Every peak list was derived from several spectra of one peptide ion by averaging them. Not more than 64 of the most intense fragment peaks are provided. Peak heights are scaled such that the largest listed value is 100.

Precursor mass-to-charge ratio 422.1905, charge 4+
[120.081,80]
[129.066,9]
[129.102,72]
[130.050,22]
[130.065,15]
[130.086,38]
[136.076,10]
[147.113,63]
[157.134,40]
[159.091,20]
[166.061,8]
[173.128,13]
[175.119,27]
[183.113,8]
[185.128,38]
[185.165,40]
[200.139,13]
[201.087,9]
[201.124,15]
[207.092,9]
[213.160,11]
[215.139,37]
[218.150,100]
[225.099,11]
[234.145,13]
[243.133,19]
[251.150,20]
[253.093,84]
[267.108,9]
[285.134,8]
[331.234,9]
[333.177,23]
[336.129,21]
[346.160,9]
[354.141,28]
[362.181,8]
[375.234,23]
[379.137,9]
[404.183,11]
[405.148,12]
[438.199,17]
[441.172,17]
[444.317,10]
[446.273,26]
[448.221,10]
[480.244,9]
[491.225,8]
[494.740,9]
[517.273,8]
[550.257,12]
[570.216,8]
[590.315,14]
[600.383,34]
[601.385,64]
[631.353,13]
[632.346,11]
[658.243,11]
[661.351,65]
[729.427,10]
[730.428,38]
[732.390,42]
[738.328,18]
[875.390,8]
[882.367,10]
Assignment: DHTSEQLHEEFDAK
Probability: 0.99
Molecular formula: C71H104N20O28
Intensity explained: 43%
Bond coverage: 11 of 13
Marked peaks:
120.081  F immonium
129.102  y1-H2O
130.086  y1-NH3
147.113  y1
200.139  y2-H2O
201.124  y2-NH3
218.150  y2
225.099  a2
253.093  b2
333.177  y3
336.129  b3-H2O
354.141  b3
438.199  y7^2
441.172  b4
480.244  y4
494.740  y8^2
550.257  y9-NH3^2
570.216  b5
738.328  y6
875.390  y7

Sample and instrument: organism=Escherichia coli. Method used for fragmentation: HCD.